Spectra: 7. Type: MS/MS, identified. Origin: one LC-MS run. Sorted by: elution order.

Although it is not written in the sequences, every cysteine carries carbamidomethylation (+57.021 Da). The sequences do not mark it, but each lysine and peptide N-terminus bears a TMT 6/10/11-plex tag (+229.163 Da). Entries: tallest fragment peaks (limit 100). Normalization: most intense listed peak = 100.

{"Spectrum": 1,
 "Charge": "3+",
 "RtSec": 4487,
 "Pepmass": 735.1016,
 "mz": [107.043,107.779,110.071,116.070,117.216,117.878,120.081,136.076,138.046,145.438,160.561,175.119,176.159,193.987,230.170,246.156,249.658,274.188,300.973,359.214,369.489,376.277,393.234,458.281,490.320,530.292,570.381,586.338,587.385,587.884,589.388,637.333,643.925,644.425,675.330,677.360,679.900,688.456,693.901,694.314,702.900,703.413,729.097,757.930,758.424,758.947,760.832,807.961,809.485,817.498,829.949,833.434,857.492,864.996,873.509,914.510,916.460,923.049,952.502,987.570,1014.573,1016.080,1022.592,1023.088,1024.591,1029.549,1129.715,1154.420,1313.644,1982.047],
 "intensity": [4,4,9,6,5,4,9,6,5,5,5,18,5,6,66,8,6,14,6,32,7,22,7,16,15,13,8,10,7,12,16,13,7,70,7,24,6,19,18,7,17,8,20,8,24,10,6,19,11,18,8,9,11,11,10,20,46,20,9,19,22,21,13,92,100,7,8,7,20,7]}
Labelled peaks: y(1) +K = 376.277 | y(2) +N = 490.320 | y(3) +V = 589.388 | y(4) +V = 688.456 | y(5) +E = 817.498 | y(6)^2+ +K = 587.884 | y(7)^2+ +L = 644.425 | y(10)^2+ +TND = 809.485 | y(11)^2+ +Q = 873.509 | y(12)^2+ +V = 923.049 | b(1) +E = 359.214 | b(2) +V = 458.281 | b(3) +Q = 586.338 | b(6) +TND = 916.460 | b(7) +L = 1029.549 | b(8)^2+ +K = 693.901 | b(9)^2+ +E = 758.424 | b(10)^2+ +V = 807.961 | b(11)^2+ +V = 857.492 | b(12)^2+ +N = 914.510 | y(11)-NH3^2+ = 864.996 | p-H2O^3+ = 729.097 | intact tag = 230.170
Proposed peptide: EVQTNDLKEVVNK, 99%
PTMs: only the fixed ones
Calculated monoisotopic mass: 2202.2828 Da
Cleavages seen: 10 of 12
Precursor neutral mass: 2202.283 Da

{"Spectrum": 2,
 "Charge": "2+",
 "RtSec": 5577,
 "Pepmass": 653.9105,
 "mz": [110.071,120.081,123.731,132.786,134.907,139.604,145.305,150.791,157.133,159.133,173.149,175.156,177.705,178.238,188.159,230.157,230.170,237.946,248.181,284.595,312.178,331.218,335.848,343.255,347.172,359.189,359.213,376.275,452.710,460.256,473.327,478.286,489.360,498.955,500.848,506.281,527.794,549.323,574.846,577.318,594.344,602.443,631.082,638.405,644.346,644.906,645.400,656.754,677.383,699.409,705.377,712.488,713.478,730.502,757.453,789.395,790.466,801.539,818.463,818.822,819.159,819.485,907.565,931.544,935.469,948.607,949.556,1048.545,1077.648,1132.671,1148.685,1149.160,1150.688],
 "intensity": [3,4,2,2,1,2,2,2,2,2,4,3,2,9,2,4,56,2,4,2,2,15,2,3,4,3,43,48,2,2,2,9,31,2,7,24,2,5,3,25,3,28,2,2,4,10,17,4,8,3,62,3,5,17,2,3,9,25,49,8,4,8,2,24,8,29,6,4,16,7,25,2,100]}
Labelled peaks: y(1) +K = 376.275 | y(2) +I = 489.360 | y(3) +I = 602.443 | y(4) +Q = 730.502 | y(5) +A = 801.539 | y(6) +F = 948.607 | b(1) +E = 359.213 | b(2) +F = 506.281 | b(3) +A = 577.318 | b(4) +Q = 705.377 | b(5) +I = 818.463 | b(6) +I = 931.544 | y(4)-H2O = 712.488 | y(4)-NH3 = 713.478 | a(1) = 331.218 | a(2) = 478.286 | a(3) = 549.323 | a(4) = 677.383 | a(5) = 790.466 | p-H2O^2+ = 644.906 | p-NH3^2+ = 645.400 | FAQ internal = 347.172 | FAQI internal = 460.256 | immonium F = 120.081 | intact tag = 230.170
Proposed peptide: EFAQIIK, 98%
PTMs: only the fixed ones
Calculated monoisotopic mass: 1305.8062 Da
Cleavages seen: 6 of 6
Precursor neutral mass: 1305.806 Da

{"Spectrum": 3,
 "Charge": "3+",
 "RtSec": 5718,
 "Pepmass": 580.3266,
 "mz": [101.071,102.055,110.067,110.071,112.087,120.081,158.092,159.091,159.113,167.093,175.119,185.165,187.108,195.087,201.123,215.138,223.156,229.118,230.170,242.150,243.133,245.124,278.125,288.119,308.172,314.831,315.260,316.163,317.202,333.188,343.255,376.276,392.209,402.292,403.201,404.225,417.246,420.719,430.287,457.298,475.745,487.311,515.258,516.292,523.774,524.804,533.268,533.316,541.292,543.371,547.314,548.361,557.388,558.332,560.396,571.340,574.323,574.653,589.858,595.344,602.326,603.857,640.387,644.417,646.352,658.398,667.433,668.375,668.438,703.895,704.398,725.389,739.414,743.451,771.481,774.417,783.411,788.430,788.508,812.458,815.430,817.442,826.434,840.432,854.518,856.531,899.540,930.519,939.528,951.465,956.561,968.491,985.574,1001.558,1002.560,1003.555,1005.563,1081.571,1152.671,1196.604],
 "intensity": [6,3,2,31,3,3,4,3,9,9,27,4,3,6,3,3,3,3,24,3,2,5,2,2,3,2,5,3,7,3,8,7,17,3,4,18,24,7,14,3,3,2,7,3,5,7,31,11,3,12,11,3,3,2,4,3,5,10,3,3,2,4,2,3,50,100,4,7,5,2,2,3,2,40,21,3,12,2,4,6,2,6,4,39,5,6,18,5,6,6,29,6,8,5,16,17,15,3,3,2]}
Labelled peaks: y(1) +R = 175.119 | y(3) +AS = 333.188 | y(4) +A = 404.225 | y(5) +E = 533.268 | y(6) +L = 646.352 | y(7) +H = 783.411 | y(7)^2+ = 392.209 | y(8) +G = 840.432 | y(8)^2+ = 420.719 | y(9) +Q = 968.491 | y(10) +L = 1081.571 | y(10)^2+ = 541.292 | y(11) +D = 1196.604 | b(1) +S = 317.202 | b(2) +L = 430.287 | b(3) +L = 543.371 | b(4) +D = 658.398 | b(5) +L = 771.481 | b(6) +Q = 899.540 | b(7) +G = 956.561 | b(8)^2+ +H = 547.314 | b(9)^2+ +L = 603.857 | b(10)^2+ +E = 668.375 | b(11)^2+ +A = 703.895 | b(12)^2+ +A = 739.414 | y(1)-NH3 = 158.092 | y(2)-NH3 = 245.124 | y(3)-NH3 = 316.163 | y(5)-H2O = 515.258 | y(9)-NH3 = 951.465 | y(9)-H2O^2+ = 475.745 | b(4)-H2O = 640.387 | b(7)-NH3 = 939.528 | b(9)-NH3^2+ = 595.344 | b(13)-NH3^2+ = 774.417 | a(2) = 402.292 | p-H2O^3+ = 574.323 | p-NH3^3+ = 574.653 | GH-CO internal = 167.093 | GH internal = 195.087 | LD-CO internal = 201.123 | LE-CO internal = 215.138 | LD internal = 229.118 | LQ internal = 242.150 | LE internal = 243.133 | GHL internal = 308.172 | immonium Q = 101.071 | immonium E = 102.055 | immonium H = 110.071 | immonium R-NH3 = 112.087 | intact tag = 230.170 | b(11)^2+ isotope = 704.398
Proposed peptide: SLLDLQGHLEAASR, 99%
PTMs: only the fixed ones
Calculated monoisotopic mass: 1737.9576 Da
Cleavages seen: 13 of 13
Precursor neutral mass: 1737.958 Da

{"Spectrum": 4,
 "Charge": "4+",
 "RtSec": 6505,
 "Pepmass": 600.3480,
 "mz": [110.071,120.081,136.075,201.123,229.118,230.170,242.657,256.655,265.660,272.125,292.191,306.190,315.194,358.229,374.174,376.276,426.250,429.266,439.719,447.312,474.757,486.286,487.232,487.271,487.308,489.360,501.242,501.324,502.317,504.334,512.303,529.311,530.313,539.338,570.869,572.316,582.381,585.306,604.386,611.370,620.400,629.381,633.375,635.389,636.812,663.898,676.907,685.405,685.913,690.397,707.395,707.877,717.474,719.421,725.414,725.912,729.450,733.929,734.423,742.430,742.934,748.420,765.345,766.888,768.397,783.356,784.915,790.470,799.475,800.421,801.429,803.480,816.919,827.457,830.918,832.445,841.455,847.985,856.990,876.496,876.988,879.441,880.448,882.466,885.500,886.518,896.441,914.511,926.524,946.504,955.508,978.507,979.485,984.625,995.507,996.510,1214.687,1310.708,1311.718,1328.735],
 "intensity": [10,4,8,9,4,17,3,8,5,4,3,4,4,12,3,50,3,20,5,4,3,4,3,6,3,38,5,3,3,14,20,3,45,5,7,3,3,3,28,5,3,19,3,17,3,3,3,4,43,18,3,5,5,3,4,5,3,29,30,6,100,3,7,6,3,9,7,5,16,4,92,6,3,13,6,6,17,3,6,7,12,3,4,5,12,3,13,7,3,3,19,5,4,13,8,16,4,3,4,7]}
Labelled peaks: y(1) +K = 376.276 | y(2) +L = 489.360 | y(3) +D = 604.386 | y(4) +L = 717.474 | y(7) +PGL = 984.625 | y(8)^2+ +R = 570.869 | y(9)^2+ +E = 635.389 | y(10)^2+ +T = 685.913 | y(11)^2+ +N = 742.934 | y(12)^2+ +I = 799.475 | y(13)^2+ +D = 856.990 | y(14)^2+ +G = 885.500 | b(1) +Q = 358.229 | b(2) +A = 429.266 | b(3) +T = 530.313 | b(4) +V = 629.381 | b(6) +GD = 801.429 | b(7) +I = 914.511 | b(11)^2+ = 707.877 | b(13)^2+ +PG = 784.915 | b(14)^2+ +L = 841.455 | b(16)^2+ +LD = 955.508 | y(10)-H2O^2+ = 676.907 | y(11)-H2O^2+ = 733.929 | y(11)-NH3^2+ = 734.423 | y(12)-H2O^2+ = 790.470 | y(13)-H2O^2+ = 847.985 | y(14)-H2O^2+ = 876.496 | y(14)-NH3^2+ = 876.988 | y(15)-NH3^2+ = 926.524 | b(3)-H2O = 512.303 | b(4)-H2O = 611.370 | b(14)-H2O^2+ = 832.445 | b(16)-H2O^2+ = 946.504 | a(3) = 502.317 | a(7) = 886.518 | TV internal = 201.123 | DI internal = 229.118 | VGD internal = 272.125 | NTER internal = 501.242 | intact tag = 230.170
Proposed peptide: QATVGDINTERPGLLDLK, 99%
PTMs: only the fixed ones
Calculated monoisotopic mass: 2397.3633 Da
Cleavages seen: 16 of 17
Precursor neutral mass: 2397.363 Da

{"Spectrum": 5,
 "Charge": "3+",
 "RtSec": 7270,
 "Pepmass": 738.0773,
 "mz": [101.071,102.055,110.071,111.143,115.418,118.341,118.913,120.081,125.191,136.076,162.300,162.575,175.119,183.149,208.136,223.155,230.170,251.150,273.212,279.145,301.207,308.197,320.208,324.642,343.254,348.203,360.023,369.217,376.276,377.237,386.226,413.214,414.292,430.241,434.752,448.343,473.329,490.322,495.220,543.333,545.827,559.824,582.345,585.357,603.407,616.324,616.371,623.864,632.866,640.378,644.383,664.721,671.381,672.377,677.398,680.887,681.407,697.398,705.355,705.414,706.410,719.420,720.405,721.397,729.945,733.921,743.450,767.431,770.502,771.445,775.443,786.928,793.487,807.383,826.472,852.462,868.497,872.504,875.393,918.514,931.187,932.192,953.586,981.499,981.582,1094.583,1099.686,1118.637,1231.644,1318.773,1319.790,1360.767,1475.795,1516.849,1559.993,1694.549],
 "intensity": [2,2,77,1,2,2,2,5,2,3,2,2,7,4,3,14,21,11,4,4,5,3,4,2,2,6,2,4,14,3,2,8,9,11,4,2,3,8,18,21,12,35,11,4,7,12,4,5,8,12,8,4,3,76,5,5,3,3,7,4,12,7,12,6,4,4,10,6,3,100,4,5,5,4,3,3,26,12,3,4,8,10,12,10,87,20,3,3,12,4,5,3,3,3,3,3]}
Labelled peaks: y(1) +R = 175.119 | y(4) +PSA = 430.241 | y(6) +PL = 640.378 | y(7)^2+ +P = 369.217 | y(8) +D = 852.462 | y(9) +E = 981.499 | y(10) +I = 1094.583 | y(11) +H = 1231.644 | y(11)^2+ = 616.324 | y(13)^2+ +PI = 721.397 | b(1) +A = 301.207 | b(2) +L = 414.292 | b(3) +E = 543.333 | b(4) +E = 672.377 | b(5) +V = 771.445 | b(6) +P = 868.497 | b(7) +I = 981.582 | b(8) +H = 1118.637 | b(8)^2+ = 559.824 | b(9)^2+ +I = 616.371 | b(10) +E = 1360.767 | b(10)^2+ = 680.887 | b(11) +D = 1475.795 | b(12)^2+ +P = 786.928 | y(4)-NH3 = 413.214 | y(7)-H2O = 719.420 | y(7)-NH3 = 720.405 | a(1) = 273.212 | a(4) = 644.383 | a(5) = 743.450 | a(7) = 953.586 | IH-CO internal = 223.155 | IH internal = 251.150 | PPL internal = 308.197 | PIH internal = 348.203 | HIED internal = 495.220 | PIHIED internal = 705.355 | immonium E = 102.055 | immonium H = 110.071 | intact tag = 230.170
Proposed peptide: ALEEVPIHIEDPPLPSAR, 99%
PTMs: only the fixed ones
Calculated monoisotopic mass: 2211.2102 Da
Cleavages seen: 14 of 17
Precursor neutral mass: 2211.210 Da

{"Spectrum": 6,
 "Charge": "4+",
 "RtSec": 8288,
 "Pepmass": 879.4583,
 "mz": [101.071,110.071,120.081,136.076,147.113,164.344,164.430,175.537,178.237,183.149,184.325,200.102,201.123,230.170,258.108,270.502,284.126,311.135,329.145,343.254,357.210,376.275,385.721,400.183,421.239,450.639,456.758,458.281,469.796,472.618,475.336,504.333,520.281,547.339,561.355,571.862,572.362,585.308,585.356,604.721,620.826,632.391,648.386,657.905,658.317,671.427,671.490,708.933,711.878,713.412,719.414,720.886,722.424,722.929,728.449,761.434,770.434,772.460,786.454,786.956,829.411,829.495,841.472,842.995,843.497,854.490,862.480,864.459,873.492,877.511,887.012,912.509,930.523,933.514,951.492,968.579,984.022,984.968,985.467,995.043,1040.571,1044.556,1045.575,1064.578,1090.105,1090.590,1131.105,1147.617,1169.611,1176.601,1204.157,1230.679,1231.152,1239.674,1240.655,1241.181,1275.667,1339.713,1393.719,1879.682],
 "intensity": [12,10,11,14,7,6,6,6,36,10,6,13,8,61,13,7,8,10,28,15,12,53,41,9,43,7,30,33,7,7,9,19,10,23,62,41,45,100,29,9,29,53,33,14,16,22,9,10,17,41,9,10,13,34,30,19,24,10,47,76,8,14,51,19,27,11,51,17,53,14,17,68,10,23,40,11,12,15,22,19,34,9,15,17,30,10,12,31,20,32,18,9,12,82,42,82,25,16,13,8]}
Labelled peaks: y(1) +K = 376.275 | y(2) +Q = 504.333 | y(3) +G = 561.355 | y(4) +A = 632.391 | y(5) +E = 761.434 | y(6) +T = 862.480 | y(7) +A = 933.514 | y(9) +DQ = 1176.601 | y(10) +V = 1275.667 | b(3) +QQV = 585.356 | b(4) +Q = 713.412 | b(5) +G = 770.434 | b(6) +A = 841.472 | b(7) +A = 912.509 | b(8) +Q = 1040.571 | b(9) +E = 1169.611 | b(10) +A = 1240.655 | b(11) +V = 1339.713 | y(8)-NH3 = 1044.556 | GAA internal = 200.102 | EAG internal = 258.108 | AQE-H2O internal = 311.135 | AQE internal = 329.145 | AAQE internal = 400.183 | immonium Q = 101.071 | intact tag = 230.170
Proposed peptide: QQVQGAAQEAVTAAGSSAQQVVDQATEAGQK, 99%
PTMs: only the fixed ones
Calculated monoisotopic mass: 3513.8065 Da
Cleavages seen: 18 of 30
Precursor neutral mass: 3513.804 Da

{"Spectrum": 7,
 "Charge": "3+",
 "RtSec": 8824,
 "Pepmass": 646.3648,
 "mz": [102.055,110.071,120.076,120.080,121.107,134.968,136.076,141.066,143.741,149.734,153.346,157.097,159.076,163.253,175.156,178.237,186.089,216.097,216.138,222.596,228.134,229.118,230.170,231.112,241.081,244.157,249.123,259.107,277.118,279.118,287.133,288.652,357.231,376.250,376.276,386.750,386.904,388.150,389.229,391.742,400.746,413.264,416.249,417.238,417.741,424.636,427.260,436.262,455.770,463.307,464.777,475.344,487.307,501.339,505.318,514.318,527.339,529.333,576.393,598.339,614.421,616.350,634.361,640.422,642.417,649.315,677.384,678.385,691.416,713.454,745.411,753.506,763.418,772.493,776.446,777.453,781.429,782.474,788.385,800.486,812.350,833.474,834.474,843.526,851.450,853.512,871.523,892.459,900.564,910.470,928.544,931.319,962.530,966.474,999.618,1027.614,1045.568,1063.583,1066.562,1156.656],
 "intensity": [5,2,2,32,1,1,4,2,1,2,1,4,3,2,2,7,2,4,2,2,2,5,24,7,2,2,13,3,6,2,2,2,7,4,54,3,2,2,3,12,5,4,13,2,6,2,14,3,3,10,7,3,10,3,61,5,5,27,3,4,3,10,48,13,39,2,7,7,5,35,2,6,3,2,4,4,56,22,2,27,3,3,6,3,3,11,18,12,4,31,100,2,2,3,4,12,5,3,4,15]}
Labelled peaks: y(1) +K = 376.276 | y(2) +S = 463.307 | y(3) +L = 576.393 | y(4) +D = 691.416 | y(5) +C = 851.450 | y(6) +D = 966.474 | b(3) +SPL = 527.339 | b(4) +I = 640.422 | b(5) +I = 753.506 | immonium F = 120.080 | intact tag = 230.170
Proposed peptide: SPLIIFADCDLSK, 90%
PTMs: only the fixed ones
Calculated monoisotopic mass: 1936.0745 Da
Cleavages seen: 9 of 12
Precursor neutral mass: 1936.073 Da

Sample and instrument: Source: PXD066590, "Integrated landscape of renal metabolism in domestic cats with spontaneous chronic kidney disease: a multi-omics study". Sample origin: Felis catus. The study profiles metabolic reprogramming in the kidneys of domestic cats with spontaneous chronic kidney disease, comparing healthy controls, early-stage (IRIS 1/2) and late-stage (IRIS 3/4) CKD. Renal cortex and medulla proteomes were measured with TMT 6-plex multiplexing, with pooled reference channels in every set, alongside serum metabolomics and tissue RNA-seq. Digest: trypsin. The instrument used was Orbitrap Fusion Lumos.